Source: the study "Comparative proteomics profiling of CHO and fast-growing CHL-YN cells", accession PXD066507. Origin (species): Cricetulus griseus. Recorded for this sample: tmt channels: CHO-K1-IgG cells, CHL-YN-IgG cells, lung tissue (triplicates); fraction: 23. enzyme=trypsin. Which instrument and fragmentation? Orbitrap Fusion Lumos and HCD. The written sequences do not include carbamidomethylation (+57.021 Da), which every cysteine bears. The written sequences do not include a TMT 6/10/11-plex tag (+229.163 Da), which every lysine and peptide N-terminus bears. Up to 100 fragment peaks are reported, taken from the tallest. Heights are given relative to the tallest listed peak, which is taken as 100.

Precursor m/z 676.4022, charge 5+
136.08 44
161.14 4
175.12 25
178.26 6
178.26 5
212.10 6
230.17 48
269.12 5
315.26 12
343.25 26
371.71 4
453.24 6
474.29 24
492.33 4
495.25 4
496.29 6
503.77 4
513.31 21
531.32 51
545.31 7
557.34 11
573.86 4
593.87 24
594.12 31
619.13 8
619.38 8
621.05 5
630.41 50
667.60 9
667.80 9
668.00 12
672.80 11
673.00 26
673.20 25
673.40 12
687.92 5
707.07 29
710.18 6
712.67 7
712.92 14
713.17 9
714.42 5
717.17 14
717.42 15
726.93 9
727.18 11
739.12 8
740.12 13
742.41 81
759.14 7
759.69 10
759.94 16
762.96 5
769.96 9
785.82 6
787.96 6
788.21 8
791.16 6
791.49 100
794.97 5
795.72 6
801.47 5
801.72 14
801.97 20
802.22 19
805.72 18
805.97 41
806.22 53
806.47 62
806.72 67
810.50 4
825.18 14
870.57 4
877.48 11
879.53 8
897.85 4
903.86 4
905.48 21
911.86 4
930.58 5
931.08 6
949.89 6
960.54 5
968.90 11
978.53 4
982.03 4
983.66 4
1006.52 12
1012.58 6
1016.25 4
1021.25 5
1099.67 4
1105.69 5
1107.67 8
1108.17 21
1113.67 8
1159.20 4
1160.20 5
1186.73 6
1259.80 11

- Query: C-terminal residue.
  Arginine, symbol R.

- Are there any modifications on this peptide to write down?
  No, nothing to report.

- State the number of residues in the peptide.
  Residue count: 21.

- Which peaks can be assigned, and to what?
  175.12: y_1 +R | 513.31: y_4 +PIQ | 870.57: y_5 +K | 983.66: y_6 +L | 492.33: y_6++ | 573.86: y_7++ +Y | 1259.80: y_8 +L | 630.41: y_8++ | 687.92: y_9++ +D | 931.08: y_11++ +KE | 621.05: y_11+++ | 759.14: y_13+++ +GK | 1186.73: y_14++ +P | 791.49: y_14+++ | 825.18: y_15+++ +T | 879.53: y_16+++ +Y | 949.89: y_18+++ +PN | 968.90: y_19+++ +G | 1012.58: y_20+++ +M | 343.25: b_1 +I | 474.29: b_2 +M | 531.32: b_3 +G | 742.41: b_5 +PN | 905.48: b_6 +Y | 1006.52: b_7 +T | 707.07: b_13+++ | 496.29: y_4-NH3 | 315.26: a_1 | 714.42: a_5 | 877.48: a_6 | 978.53: a_7 | 672.80: prec-H2O^5 | 673.00: prec-NH3^5 | 212.10: internal PN | 269.12: internal GPN | 1113.67: internal PGKKED | 136.08: immonium Y | 230.17: cleaved tag | 673.20: prec-NH3^5 iso1 | 673.40: prec-NH3^5 iso2

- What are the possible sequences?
  IMGPNYTPGKKEDLYLKPIQR (confidence 0.99)

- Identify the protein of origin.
  Elongation factor 2 (EEF2, P09445), residues 429 to 449 (not unique: other genes encoding it, 3).

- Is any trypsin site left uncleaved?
  Total missed: 2 (after K10 and K11).